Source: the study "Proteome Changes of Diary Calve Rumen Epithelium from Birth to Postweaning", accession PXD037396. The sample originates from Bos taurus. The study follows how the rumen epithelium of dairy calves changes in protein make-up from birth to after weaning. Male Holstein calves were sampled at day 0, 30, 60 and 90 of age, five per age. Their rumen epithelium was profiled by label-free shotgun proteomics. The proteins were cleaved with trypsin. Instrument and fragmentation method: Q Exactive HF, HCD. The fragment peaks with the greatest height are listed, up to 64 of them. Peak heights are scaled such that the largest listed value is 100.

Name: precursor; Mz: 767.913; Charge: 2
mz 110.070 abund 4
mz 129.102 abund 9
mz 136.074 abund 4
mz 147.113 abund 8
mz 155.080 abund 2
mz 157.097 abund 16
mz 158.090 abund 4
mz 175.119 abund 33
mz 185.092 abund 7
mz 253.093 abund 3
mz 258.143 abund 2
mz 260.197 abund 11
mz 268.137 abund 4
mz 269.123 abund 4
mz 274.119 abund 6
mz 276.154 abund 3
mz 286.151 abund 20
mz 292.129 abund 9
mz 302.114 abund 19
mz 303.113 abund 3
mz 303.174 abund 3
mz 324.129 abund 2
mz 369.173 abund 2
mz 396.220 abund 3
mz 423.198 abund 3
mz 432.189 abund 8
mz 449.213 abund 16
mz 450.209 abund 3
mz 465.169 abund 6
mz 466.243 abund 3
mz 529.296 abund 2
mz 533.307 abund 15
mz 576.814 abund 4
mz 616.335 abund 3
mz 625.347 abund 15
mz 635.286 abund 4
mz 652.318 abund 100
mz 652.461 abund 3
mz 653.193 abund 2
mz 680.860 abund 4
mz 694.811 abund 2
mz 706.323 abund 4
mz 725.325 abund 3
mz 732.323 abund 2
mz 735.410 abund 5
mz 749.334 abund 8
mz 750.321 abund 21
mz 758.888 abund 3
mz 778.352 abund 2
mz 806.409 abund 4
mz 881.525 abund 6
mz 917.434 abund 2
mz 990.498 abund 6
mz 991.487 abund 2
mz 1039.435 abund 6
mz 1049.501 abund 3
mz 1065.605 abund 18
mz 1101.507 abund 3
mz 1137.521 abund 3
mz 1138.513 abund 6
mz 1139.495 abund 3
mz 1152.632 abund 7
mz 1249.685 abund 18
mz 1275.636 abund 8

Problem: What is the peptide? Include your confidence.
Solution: GVEPSPSPVRPGDIK
Chance of being right: 99%

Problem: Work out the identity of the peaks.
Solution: 129.10: a2; 147.11: y1; 157.10: b2; 258.14: a3; 260.20: y2; 369.17: int PSPS; 529.30: y5; 533.31: y10++; 576.81: y11++; 616.34: y12-H2O++; 625.35: y12++; 680.86: y13-H2O++; 881.53: y8; 1065.61: y10; 1152.63: y11; 1249.69: y12; 1275.64: b13

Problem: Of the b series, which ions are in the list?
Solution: b2 and b13.

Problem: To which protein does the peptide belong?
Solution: Ubiquitin recognition factor in ER-associated degradation protein 1 (UFD1, A0A3Q1N3E8), residues 241 to 255.

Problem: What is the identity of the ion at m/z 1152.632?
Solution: Identity of m/z 1152.632: y11 - the last 11 residues (SPSPVRPGDIK), charge 1+.

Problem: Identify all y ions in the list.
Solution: y1, y2, y5, y8, y10, y11 and y12.